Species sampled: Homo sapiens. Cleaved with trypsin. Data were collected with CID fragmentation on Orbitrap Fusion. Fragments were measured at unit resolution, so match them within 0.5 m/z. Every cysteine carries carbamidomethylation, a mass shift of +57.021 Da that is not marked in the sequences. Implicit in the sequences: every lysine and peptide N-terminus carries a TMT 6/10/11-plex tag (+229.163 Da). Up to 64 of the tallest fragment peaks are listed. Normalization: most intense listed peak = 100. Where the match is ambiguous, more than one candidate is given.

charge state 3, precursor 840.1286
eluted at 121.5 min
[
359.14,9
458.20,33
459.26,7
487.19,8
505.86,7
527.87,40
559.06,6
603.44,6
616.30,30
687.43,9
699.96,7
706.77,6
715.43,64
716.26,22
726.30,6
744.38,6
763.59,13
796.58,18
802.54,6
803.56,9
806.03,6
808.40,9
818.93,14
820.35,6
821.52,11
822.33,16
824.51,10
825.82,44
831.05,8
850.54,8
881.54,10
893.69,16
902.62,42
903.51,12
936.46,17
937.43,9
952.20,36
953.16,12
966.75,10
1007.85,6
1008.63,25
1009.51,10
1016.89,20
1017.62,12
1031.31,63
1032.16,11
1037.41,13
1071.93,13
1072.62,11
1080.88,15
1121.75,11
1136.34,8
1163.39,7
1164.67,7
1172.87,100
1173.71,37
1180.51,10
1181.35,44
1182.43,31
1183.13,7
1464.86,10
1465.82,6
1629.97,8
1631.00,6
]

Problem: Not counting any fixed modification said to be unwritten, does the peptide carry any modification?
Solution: None to report.

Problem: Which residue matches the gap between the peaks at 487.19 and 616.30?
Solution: The gap is 129.11, which matches glutamate (E), residue mass 129.04.

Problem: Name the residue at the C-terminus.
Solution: The residue is arginine (R).

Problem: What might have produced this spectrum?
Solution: EQEVPPVIITETPLREPADR 99%

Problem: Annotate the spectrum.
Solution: 359.14 = b1, 458.20 = y4, 487.19 = b2, 527.87 = y9^2, 616.30 = b3, 687.43 = a4, 715.43 = b4, 716.26 = b4 iso1, 726.30 = y6-NH3, 796.58 = y14-H2O^2, 881.54 = a6, 893.69 = y16-H2O^2, 902.62 = y16^2, 936.46 = y8-NH3, 937.43 = y8-NH3 iso1, 952.20 = y17^2, 966.75 = b15^2, 1008.63 = b7, 1009.51 = b7 iso1, 1016.89 = y18^2, 1031.31 = b16^2, 1037.41 = y9-NH3, 1080.88 = y19^2, 1121.75 = b8, 1172.87 = b19^2, 1464.86 = b11, 1465.82 = b11 iso1